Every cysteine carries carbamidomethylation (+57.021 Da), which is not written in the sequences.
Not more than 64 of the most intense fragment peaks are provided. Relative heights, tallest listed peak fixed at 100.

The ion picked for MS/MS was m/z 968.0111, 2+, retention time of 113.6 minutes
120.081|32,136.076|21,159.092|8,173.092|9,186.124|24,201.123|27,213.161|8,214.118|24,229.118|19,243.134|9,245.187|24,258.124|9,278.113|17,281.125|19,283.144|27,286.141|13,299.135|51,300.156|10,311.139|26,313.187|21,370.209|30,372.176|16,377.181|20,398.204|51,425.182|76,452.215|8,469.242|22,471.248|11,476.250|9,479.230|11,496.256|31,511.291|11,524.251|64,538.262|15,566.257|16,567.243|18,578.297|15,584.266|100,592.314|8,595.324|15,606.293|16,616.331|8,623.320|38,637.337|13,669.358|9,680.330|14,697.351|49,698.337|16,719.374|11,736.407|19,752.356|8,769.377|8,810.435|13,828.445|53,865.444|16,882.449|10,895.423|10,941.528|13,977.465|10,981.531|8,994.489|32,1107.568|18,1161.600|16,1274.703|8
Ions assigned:
- imm F, 120.081
- imm Y, 136.076
- y2, 245.187
- int PSN-H2O, 281.125
- a2, 283.144
- int VAD, 286.141
- int PSN, 299.135
- int ADL, 300.156
- b2, 311.139
- int NVV, 313.187
- int IEE, 372.176
- int YNV, 377.181
- int PSNV, 398.204
- b3, 425.182
- int PSNVA, 469.242
- int VIEE, 471.248
- int YNVV, 476.250
- a4, 496.256
- b4, 524.251
- int PSNVAD, 584.266
- a5, 595.324
- b5-NH3, 606.293
- b5, 623.320
- b6-NH3, 719.374
- b6, 736.407
- y8-H2O, 810.435
- y8, 828.445
- b7, 865.444
- y9, 941.528
- b8-NH3, 977.465
- b8, 994.489
- b9, 1107.568
Peptide call: FYNVVIEELPSNVADLL
P(correct): 0.99
Monoisotopic mass: 1934.0037 Da
Share of listed intensity explained: 66%
Bond coverage: 9 of 16
Source protein: RNA helicase (LOC101244494, A0A3Q7GY20)
Species: Solanum lycopersicum
Observed mass: 1934.008 Da
Stretches of unproven order: F1-Y2, P10-D15

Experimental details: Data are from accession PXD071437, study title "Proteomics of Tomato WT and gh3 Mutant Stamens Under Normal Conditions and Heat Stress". Sample origin: Solanum lycopersicum. Proteomes of tomato Micro-Tom wild type and gh3 mutant stamens are compared. Stamens from 10 mm buds were sampled under normal conditions and after 5 days of heat stress. The design tests genotype and heat effects. The sample: strain: Micro-Tom; material: stamens from 10 mm floral buds. The peptides come from proteins digested with trypsin. The data come from Q Exactive.